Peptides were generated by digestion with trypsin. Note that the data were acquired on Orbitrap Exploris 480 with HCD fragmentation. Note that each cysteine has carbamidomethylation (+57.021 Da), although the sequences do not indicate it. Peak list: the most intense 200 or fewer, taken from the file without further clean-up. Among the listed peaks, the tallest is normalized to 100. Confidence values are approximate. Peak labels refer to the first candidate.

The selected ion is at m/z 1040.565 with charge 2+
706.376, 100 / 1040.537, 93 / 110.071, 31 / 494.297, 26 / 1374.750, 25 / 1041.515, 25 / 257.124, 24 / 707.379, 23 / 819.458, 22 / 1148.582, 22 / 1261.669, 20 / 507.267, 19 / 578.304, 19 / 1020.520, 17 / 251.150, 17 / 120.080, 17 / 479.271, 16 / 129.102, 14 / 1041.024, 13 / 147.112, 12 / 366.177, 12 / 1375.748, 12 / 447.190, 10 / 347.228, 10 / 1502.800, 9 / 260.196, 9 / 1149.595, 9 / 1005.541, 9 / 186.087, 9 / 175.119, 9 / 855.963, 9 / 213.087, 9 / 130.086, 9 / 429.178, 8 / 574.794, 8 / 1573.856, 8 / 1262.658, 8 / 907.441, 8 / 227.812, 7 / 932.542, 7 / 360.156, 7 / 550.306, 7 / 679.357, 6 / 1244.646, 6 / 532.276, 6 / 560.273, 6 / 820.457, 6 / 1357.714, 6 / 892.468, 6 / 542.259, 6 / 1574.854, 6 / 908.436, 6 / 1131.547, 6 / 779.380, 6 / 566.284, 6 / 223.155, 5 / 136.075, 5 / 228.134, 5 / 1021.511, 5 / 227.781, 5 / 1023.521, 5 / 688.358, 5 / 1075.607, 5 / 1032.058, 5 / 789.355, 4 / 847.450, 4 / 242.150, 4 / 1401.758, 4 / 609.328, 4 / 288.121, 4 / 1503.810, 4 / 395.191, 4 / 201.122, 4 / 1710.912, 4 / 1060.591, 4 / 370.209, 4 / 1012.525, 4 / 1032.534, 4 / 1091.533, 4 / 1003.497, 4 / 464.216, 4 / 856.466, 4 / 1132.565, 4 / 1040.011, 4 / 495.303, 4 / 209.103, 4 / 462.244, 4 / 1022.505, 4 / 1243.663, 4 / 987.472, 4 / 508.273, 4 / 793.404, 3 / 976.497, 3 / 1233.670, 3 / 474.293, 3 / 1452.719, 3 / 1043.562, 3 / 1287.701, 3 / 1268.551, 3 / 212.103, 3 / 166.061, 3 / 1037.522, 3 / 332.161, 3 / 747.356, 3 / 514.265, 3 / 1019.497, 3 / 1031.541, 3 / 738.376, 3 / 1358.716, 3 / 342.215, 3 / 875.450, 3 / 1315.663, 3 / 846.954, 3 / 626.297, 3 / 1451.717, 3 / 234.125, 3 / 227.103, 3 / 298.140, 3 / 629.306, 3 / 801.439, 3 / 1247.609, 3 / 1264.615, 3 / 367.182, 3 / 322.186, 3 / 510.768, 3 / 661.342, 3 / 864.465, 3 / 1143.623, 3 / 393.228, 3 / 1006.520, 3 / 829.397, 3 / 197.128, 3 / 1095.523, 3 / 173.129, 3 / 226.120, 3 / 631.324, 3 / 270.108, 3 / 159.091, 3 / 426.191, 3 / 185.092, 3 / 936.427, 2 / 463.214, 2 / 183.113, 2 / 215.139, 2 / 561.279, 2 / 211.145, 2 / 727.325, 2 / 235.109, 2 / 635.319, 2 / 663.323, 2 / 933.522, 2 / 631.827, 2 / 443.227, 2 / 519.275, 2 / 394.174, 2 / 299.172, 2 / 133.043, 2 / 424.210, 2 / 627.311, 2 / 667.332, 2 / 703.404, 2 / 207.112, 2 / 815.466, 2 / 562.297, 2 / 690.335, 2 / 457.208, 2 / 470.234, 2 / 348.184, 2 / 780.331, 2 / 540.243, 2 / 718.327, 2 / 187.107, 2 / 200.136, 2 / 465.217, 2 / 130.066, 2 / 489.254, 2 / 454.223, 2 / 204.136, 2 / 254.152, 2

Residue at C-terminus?
Lysine (K).

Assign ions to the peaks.
y1 +K = 147.112 | y2 +L = 260.196 | y3 +S = 347.228 | y4 +F = 494.297 | y5 +D = 609.328 | y6 +P = 706.376 | y7 +I = 819.458 | y8 +I = 932.542 | y9 +Q = 1060.591 | y12 +NNL = 1401.758 | y14 +AT = 1573.856 | y15 +H = 1710.912 | y15(2+) = 855.963 | b2 +AN = 186.087 | b3 +A = 257.124 | b4 +L = 370.209 | b5 +H = 507.267 | b6 +A = 578.304 | b7 +T = 679.357 | b8 +N = 793.404 | b9 +N = 907.441 | b9(2+) = 454.223 | b10 +L = 1020.520 | b10(2+) = 510.768 | b11 +Q = 1148.582 | b11(2+) = 574.794 | b12 +I = 1261.669 | b13 +I = 1374.750 | y1-H2O = 129.102 | y1-NH3 = 130.086 | y6-H2O = 688.358 | y15-H2O(2+) = 846.954 | y15-NH3(2+) = 847.450 | b5-H2O = 489.254 | b7-H2O = 661.342 | b10-NH3 = 1003.497 | b11-NH3 = 1131.547 | b11-NH3(2+) = 566.284 | b12-H2O = 1243.663 | b12-NH3 = 1244.646 | b13-NH3 = 1357.714 | a4 = 342.215 | a5 = 479.271 | a6 = 550.306 | a12 = 1233.670 | parent-NH3(2+) = 1032.058 | int SL-CO = 173.129 | int SL-H2O = 183.113 | int PD-CO = 185.092 | int SL = 201.122 | int FS-CO = 207.112 | int HA = 209.103 | int IP = 211.145 | int PD = 213.087 | int LH-CO = 223.155 | int NL = 228.134 | int FS = 235.109 | int LQ = 242.150 | int LH = 251.150 | int NAL = 299.172 | int ALH = 322.186 | int PDF = 360.156 | int TNNL = 443.227 | int PDFS = 447.190 | int NNLQ = 470.234 | int PDFSL = 560.273 | immonium H = 110.071 | immonium F = 120.080 | y4 M+1 = 495.303 | b5 M+1 = 508.273 | int PDFSL M+1 = 561.279 | y6 M+1 = 707.379 | y7 M+1 = 820.457 | y15(2+) M+1 = 856.466 | b11 M+1 = 1149.595 | b13-NH3 M+1 = 1358.716 | b13 M+1 = 1375.748 | y14 M+1 = 1574.854

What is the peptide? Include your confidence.
ANALHATNNLQIIPDFSLK - 0.99

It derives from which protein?
Rabankyrin-5 (Ankfy1, Q810B6), residues 567 to 585.